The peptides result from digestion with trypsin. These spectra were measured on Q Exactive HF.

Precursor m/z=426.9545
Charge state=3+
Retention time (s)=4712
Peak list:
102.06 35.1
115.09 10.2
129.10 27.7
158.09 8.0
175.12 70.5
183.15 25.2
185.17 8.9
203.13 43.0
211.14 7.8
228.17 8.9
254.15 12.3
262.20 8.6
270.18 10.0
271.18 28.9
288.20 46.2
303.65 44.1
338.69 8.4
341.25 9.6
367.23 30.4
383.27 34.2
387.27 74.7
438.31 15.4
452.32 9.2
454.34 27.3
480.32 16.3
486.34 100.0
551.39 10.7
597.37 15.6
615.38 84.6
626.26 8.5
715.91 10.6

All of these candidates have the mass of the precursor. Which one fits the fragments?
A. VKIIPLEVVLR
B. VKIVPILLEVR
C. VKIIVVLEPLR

A: VKIIPLEVVLR.

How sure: confident, 99%
Interpreted peaks:
y_4+ 486.34
y_5+ 615.38
y_3+ 387.27
y_1+ 175.12
y_2+ 288.20
immonium E 102.06
y_2-NH3+ 271.18
b_4+ 454.34
y_5-H2O+ 597.37
b_5+ 551.39
b_3+ 341.25
internal KIIP 452.32
b_2+ 228.17
y_1-NH3+ 158.09
b_2-NH3+ 211.14